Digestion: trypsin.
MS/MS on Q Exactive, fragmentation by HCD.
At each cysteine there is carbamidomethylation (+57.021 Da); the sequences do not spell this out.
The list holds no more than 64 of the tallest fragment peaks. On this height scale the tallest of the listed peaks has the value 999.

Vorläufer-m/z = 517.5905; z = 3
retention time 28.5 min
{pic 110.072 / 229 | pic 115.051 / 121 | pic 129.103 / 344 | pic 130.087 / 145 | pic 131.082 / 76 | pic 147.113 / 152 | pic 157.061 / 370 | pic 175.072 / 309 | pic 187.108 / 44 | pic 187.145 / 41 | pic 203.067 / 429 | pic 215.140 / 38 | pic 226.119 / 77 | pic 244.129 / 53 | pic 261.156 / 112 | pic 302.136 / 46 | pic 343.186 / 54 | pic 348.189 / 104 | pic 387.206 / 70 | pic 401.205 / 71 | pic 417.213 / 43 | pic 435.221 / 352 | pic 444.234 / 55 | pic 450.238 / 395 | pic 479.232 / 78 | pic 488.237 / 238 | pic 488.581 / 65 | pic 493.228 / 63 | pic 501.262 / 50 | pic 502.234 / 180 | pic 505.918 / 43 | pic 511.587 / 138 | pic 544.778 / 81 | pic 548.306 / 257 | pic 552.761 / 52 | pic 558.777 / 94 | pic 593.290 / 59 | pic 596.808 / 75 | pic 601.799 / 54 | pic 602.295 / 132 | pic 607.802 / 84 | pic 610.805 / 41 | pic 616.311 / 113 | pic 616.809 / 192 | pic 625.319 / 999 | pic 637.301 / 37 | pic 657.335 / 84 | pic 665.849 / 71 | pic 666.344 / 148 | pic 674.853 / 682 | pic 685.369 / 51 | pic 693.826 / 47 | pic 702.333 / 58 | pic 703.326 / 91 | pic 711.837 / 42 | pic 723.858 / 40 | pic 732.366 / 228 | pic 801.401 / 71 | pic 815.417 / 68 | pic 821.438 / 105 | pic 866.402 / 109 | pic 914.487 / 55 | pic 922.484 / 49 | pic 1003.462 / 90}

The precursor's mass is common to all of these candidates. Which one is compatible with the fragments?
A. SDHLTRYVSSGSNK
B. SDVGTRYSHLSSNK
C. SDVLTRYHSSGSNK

SDVGTRYSHLSSNK, option B. Per candidate, the matched b and y ions number 8 for A, 20 for B and 10 for C.

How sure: very high, 99%
Explained peaks: 147.113 y1; 261.156 y2; 131.082 y2^2+; 348.189 y3; 435.221 y4; 548.306 y5; 685.369 y6; 343.186 y6^2+; 596.808 y10^2+; 625.319 y11^2+; 674.853 y12^2+; 450.238 y12^3+; 732.366 y13^2+; 488.581 y13^3+; 203.067 b2; 302.136 b3; 616.311 b6; 866.402 b8; 1003.462 b9; 502.234 b9^2+; 558.777 b10^2+; 602.295 b11^2+; 129.103 y1-H2O; 130.087 y1-NH3; 244.129 y2-NH3; 417.213 y4-H2O; 616.809 y11-NH3^2+; 665.849 y12-H2O^2+; 666.344 y12-NH3^2+; 723.858 y13-NH3^2+; 493.228 b9-H2O^2+; 593.290 b11-H2O^2+; 637.301 b12-NH3^2+; 693.826 b13-H2O^2+; 175.072 a2; 511.587 p-H2O^3+; 110.072 immonium H